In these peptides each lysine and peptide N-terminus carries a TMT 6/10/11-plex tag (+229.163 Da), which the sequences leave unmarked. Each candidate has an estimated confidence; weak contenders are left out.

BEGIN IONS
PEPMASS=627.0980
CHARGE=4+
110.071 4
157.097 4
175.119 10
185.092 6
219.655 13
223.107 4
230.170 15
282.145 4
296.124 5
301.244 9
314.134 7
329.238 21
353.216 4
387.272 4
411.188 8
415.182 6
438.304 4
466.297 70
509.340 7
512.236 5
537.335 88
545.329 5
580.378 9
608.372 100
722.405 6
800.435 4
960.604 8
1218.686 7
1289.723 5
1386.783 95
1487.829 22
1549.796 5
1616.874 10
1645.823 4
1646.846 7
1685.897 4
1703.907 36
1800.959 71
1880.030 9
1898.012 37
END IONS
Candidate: VHAAPPSETPAEESKEIVR (near certain)
Modified residues: only the fixed ones
Molecular formula: C104[13C]8H183N27[15N]2O35
Calculated mass: 2504.3640 Da
Mass error: -0.5 ppm
Intensity explained: 93%
Bonds covered: 15 of 18
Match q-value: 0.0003
Protein's organism: Canis lupus
Neutral mass: 2504.363 Da
Residues the ladder does not order: S14-E16, I17-V18
Assigned peaks: 175.119 y1; 387.272 y3; 960.604 y6; 545.329 y7^2+; 1218.686 y8; 1289.723 y9; 1386.783 y10; 1487.829 y11; 1616.874 y12; 1703.907 y13; 1800.959 y14; 1898.012 y15; 329.238 b1; 466.297 b2; 537.335 b3; 608.372 b4; 353.216 b5^2+; 1685.897 y13-H2O; 301.244 a1; 438.304 a2; 509.340 a3; 580.378 a4; 157.097 int(PS-CO); 185.092 int(PS); 282.145 int(PPS); 296.124 int(PSE-H2O); 314.134 int(PSE); 411.188 int(PPSE); 415.182 int(PSET); 512.236 int(PPSET); 110.071 imm. H; 230.170 whole tag

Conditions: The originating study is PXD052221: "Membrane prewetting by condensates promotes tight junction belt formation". The analysed material came from Canis lupus familiaris. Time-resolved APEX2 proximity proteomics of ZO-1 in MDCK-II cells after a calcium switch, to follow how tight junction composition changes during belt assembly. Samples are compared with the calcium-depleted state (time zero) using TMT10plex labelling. Conditions of this sample: strain: MDCK-II. Cleaved with trypsin. Acquired on Orbitrap Fusion Lumos.